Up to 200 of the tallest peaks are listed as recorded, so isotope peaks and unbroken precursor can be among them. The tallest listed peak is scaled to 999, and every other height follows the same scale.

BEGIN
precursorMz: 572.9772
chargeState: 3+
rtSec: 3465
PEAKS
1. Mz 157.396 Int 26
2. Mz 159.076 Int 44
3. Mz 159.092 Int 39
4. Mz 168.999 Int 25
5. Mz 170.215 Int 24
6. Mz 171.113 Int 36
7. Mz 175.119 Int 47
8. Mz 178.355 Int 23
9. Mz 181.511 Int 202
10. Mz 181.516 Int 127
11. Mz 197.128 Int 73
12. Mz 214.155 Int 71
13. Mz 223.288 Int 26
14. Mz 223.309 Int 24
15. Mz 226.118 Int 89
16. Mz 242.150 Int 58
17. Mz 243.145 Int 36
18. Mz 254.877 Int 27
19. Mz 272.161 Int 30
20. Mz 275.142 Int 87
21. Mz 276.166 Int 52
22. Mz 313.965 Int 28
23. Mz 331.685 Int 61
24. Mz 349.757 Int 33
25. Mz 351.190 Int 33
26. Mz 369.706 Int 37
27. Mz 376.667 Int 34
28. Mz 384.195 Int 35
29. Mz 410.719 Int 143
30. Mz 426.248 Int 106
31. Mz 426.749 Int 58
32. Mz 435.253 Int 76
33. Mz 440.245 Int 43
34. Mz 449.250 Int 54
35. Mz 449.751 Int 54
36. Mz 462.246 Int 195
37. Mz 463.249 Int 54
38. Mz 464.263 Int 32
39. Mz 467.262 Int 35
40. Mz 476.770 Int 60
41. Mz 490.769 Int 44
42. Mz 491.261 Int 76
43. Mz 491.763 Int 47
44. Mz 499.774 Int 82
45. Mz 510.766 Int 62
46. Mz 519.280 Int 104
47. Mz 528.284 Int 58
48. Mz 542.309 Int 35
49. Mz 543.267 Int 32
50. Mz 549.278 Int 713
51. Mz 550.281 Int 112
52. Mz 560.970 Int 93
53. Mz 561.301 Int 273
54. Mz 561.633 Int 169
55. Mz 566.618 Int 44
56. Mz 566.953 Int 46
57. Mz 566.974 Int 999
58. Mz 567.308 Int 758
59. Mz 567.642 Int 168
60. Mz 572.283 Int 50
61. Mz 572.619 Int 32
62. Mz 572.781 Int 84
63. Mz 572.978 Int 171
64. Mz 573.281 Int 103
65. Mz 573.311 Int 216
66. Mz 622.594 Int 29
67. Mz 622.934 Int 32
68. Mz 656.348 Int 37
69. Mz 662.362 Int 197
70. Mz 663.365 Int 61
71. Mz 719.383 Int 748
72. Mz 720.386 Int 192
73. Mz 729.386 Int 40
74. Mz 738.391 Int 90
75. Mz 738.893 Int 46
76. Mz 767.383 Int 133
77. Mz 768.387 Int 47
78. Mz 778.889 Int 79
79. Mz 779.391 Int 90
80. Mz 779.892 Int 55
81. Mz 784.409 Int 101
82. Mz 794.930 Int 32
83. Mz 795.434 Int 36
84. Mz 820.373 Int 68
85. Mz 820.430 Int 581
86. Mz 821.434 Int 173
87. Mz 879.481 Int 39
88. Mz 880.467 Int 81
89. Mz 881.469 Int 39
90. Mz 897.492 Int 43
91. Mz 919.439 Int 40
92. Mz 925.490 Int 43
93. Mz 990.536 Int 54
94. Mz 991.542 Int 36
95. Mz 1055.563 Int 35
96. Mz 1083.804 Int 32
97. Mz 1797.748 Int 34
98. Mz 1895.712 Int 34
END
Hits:
1) QLNKGWGLTGLSWTR (99%)
Error: -0.6 ppm | Source protein: PhoD-like phosphatase domain-containing protein (CHLRE_03g190900v5, A0A2K3DYB4) | Organism: Chlamydomonas reinhardtii | Neutral mass: 1715.910 Da | Order taken from the database: N3-W6
Fragment ions: 159.076: internal TG, 159.092: W immonium, 171.113: internal GL, 175.119: y1, 214.155: a2, 242.150: b2, 243.145: internal NK, 272.161: internal GLT, 275.142: y4++, 276.166: y2, 331.685: y5++, 351.190: y6-H2O++, 384.195: b7-NH3++, 410.719: y7++, 440.245: b8-H2O++, 449.250: b8++, 449.751: b8++ isotope, 462.246: y3, 463.249: y3 isotope, 467.262: y8++, 490.769: b9-H2O++, 491.261: b9-NH3++, 491.763: b9-NH3++ isotope, 499.774: b9++, 519.280: b10-H2O++, 528.284: b10++, 549.278: y4, 550.281: y4 isotope, 566.974: prec-H2O+++, 567.308: prec-H2O+++ isotope, 567.642: prec-H2O+++ 2nd isotope, 572.978: prec+++, 573.311: prec+++ isotope, 662.362: y5, 663.365: y5 isotope, 719.383: y6, 720.386: y6 isotope, 729.386: y13-H2O++, 738.391: y13++, 738.893: y13++ isotope, 767.383: b7-NH3, 768.387: b7-NH3 isotope, 784.409: b7, 794.930: y14++, 795.434: y14++ isotope, 820.430: y7, 821.434: y7 isotope, 879.481: b8-H2O, 880.467: b8-NH3, 881.469: b8-NH3 isotope, 897.492: b8, 990.536: y9, 991.542: y9 isotope, 1055.563: b10

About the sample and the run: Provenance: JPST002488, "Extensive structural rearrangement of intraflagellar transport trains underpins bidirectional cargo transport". Biological source: Chlamydomonas reinhardtii. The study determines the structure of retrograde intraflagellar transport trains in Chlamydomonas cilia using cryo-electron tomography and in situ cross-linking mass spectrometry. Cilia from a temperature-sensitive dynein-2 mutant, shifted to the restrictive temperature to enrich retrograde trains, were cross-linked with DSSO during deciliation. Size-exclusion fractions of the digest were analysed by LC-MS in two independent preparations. Recorded for this sample: strain: CC-4422 (dhc1b-3, mt+); genotype: dhc1b-3 temperature-sensitive dynein-2 heavy chain mutant; material: cilia; treatment: 34 °C for 10 hours, in situ DSSO cross-linking; medium: Tris-acetate-phosphate (TAP); extract: DSSO cross-linked peptides, size exclusion chromatography fraction; fraction: SEC B12. Digestion: trypsin. For these measurements the instrument was Orbitrap Eclipse.